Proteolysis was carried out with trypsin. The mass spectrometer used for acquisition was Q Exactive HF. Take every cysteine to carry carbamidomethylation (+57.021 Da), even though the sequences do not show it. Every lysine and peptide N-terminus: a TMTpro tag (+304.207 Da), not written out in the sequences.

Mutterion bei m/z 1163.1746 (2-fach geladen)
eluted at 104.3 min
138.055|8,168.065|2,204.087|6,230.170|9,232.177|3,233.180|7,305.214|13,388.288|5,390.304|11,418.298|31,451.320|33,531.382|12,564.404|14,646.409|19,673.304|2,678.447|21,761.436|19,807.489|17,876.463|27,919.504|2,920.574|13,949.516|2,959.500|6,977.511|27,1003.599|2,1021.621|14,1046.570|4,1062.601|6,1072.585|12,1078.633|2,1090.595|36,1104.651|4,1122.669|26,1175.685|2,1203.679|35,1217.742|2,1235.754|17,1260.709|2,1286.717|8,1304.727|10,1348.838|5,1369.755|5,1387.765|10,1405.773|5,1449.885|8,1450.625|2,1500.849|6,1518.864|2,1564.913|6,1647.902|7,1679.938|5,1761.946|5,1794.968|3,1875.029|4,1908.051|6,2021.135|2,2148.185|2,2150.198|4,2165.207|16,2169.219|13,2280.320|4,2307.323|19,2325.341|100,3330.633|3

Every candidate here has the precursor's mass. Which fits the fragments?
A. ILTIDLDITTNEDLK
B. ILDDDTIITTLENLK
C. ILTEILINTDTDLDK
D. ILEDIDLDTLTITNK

ILDDDTIITTLENLK, option B. Matches among the b and y ions: 8 for A, 28 for B, 6 for C and 6 for D.

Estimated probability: 99%
Fragment matches: 451.32: y1+, 564.40: y2+, 678.45: y3+, 807.49: y4+, 920.57: y5+, 1021.62: y6+, 1122.67: y7+, 1235.75: y8+, 1348.84: y9+, 1449.89: y10+, 1564.91: y11+, 1679.94: y12+, 1794.97: y13+, 1908.05: y14+, 418.30: b1+, 531.38: b2+, 646.41: b3+, 761.44: b4+, 876.46: b5+, 977.51: b6+, 1090.60: b7+, 1203.68: b8+, 1304.73: b9+, 1405.77: b10+, 1518.86: b11+, 1647.90: b12+, 1761.95: b13+, 1875.03: b14+, 1104.65: y7-H2O+, 1217.74: y8-H2O+, 959.50: b6-H2O+, 1072.59: b7-H2O+, 1286.72: b9-H2O+, 1387.77: b10-H2O+, 1500.85: b11-H2O+, 390.30: a1+, 949.52: a6+, 1062.60: a7+, 1175.69: a8+, 2325.34: prec+, 305.21: tag ion